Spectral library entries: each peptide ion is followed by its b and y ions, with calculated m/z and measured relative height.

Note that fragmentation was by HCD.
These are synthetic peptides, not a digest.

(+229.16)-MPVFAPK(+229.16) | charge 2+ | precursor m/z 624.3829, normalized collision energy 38
361.211 / 79.0 [b1], 376.276 / 15.0 [y1], 458.263 / 4.0 [b2], 473.328 / 100.0 [y2], 544.366 / 21.0 [y3], 557.332 / 11.0 [b3],
691.434 / 17.0 [y4], 704.400 / 12.0 [b4], 775.437 / 11.0 [b5], 790.502 / 3.0 [y5], 887.555 / 30.0 [y6]

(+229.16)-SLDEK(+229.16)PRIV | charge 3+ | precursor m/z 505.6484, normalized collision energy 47
118.086 / 5.0 [y1], 231.170 / 41.0 [y2], 317.202 / 46.0 [b1], 387.271 / 6.0 [y3], 421.295 / 10.0 [y5^2], 430.286 / 26.0 [b2],
484.324 / 33.0 [y4], 485.816 / 15.0 [y6^2], 516.310 / 32.0 [b5^2], 543.329 / 4.0 [y7^2], 545.313 / 100.0 [b3], 564.837 / 9.0 [b6^2],
599.871 / 3.0 [y8^2], 674.356 / 28.0 [b4], 1128.667 / 2.0 [b6]

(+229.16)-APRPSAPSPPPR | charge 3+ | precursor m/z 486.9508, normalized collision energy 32
175.119 / 21.0 [y1], 233.642 / 13.0 [y4^2], 272.172 / 2.0 [y2], 277.684 / 37.0 [b3^2], 301.207 / 15.0 [b1], 325.685 / 16.0 [y6^2],
369.224 / 4.0 [y3], 369.727 / 5.0 [b5^2], 405.245 / 16.0 [b6^2], 453.246 / 2.0 [y9^2], 466.277 / 29.0 [y4], 497.288 / 100.0 [b8^2],
531.296 / 4.0 [y10^2], 545.814 / 7.0 [b9^2], 553.309 / 11.0 [y5], 579.823 / 13.0 [y11^2], 594.340 / 10.0 [b10^2], 642.867 / 7.0 [b11^2],
650.362 / 48.0 [y6], 721.399 / 14.0 [y7], 808.431 / 4.0 [y8], 905.484 / 25.0 [y9], 993.568 / 2.0 [b8]

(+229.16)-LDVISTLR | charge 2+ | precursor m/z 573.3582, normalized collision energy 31
175.119 / 100.0 [y1], 288.203 / 7.0 [y2], 343.254 / 27.0 [b1], 389.251 / 5.0 [y3], 458.281 / 88.0 [b2], 476.283 / 9.0 [y4],
557.350 / 41.0 [b3], 589.367 / 15.0 [y5], 670.434 / 43.0 [b4], 688.435 / 82.0 [y6], 757.466 / 26.0 [b5], 803.462 / 44.0 [y7],
858.513 / 39.0 [b6], 971.597 / 24.0 [b7]

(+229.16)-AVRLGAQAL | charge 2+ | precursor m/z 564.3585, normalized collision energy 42
132.102 / 75.0 [y1], 203.139 / 47.7 [y2], 301.207 / 52.3 [b1], 363.745 / 18.2 [b5^2], 399.263 / 34.1 [b6^2], 400.276 / 47.7 [b2],
463.293 / 100.0 [b7^2], 498.811 / 25.0 [b8^2], 572.340 / 4.5 [y6], 726.482 / 9.1 [b5], 728.441 / 9.1 [y7], 797.519 / 25.0 [b6],
827.510 / 22.7 [y8], 925.578 / 18.2 [b7]